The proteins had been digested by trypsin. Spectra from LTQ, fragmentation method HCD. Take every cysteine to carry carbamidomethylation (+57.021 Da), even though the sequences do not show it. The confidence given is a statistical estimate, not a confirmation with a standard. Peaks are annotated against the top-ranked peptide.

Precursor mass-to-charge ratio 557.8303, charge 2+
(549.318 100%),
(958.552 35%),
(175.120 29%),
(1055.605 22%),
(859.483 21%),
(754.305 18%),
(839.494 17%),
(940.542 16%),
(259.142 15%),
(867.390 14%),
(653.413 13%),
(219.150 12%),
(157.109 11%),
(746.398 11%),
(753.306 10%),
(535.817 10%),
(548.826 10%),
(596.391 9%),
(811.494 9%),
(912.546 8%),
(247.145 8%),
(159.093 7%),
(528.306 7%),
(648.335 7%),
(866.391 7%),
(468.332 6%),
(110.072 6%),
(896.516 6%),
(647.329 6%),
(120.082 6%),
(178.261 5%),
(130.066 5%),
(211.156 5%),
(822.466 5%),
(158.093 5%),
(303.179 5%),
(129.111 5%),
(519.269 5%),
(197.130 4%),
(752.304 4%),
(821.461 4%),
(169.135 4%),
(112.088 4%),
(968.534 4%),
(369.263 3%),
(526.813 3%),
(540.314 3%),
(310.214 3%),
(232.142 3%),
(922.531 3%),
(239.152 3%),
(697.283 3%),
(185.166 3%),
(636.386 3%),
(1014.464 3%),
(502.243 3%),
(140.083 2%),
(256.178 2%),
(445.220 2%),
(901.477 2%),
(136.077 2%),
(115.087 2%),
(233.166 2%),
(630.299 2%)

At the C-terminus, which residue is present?
Arginine (R).

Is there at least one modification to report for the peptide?
No.

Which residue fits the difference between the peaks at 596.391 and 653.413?
Here the gap is 57.022, a match for glycine (G) with its residue mass of 57.021.

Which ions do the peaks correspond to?
549.318,precursor-NH3++
958.552,y8
175.120,y1
859.483,y7
839.494,b7
940.542,b8
259.142,y2-NH3
653.413,b6
157.109,y1-H2O
746.398,y6
548.826,precursor-H2O++
596.391,b5
811.494,a7
912.546,a8
159.093,imm(W)
468.332,b4
647.329,y5
822.466,b7-NH3
158.093,y1-NH3
519.269,y4
112.088,imm(R-NH3)
369.263,b3
922.531,b8-H2O
239.152,b2-NH3
636.386,b6-NH3
502.243,y4-NH3
256.178,b2
445.220,y3-NH3
630.299,y5-NH3

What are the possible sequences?
RVIVQGWTR (near certain)